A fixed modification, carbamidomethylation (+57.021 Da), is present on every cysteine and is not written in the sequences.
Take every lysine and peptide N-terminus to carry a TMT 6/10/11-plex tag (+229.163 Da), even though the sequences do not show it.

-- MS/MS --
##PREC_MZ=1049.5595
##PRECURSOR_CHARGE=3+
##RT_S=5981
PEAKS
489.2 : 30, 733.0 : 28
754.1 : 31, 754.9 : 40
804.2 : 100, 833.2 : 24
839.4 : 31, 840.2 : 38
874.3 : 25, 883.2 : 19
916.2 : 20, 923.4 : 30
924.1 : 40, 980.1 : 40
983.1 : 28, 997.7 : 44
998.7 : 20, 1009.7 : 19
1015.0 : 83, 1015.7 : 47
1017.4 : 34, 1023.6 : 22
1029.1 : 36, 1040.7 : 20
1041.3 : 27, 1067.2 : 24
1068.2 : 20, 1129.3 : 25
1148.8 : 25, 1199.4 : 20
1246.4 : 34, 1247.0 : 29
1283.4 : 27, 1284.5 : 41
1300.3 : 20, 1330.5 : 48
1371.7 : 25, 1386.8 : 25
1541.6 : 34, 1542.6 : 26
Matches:
1) SLALADDVDLQHVASVTDSFTGADLK, probability 90%
Modified residues: only the fixed ones
Monoisotopic mass: 3145.6549 Da
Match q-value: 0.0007
From protein: Peroxisomal ATPase PEX1 (Pex1, Q5BL07)
Measured neutral mass: 3145.657 Da
Order not shown by the fragments: S1-D9, L10-H12, S15-V16, S19-F20, T21-D24, L25-K26
Peaks accounted for:
  489.2 y2
  754.1 b12++
  804.2 b13++
  833.2 y6
  839.4 b14++
  874.3 b15-NH3++ or b15-H2O++
  883.2 b15++ or y23+++
  923.4 b16-H2O++
  983.1 b17++
  1009.7 y17++
  1040.7 b18++
  1067.2 y8 or y18++
  1129.3 b9
  1199.4 b21-NH3++ or b21-H2O++
  1283.4 y10

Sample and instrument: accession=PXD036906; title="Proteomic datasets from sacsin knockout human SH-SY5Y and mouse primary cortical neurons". Biological source: Mus musculus. Enzyme used for proteolysis: trypsin. Which fragmentation method? CID. Fragment tolerance: 0.5 m/z.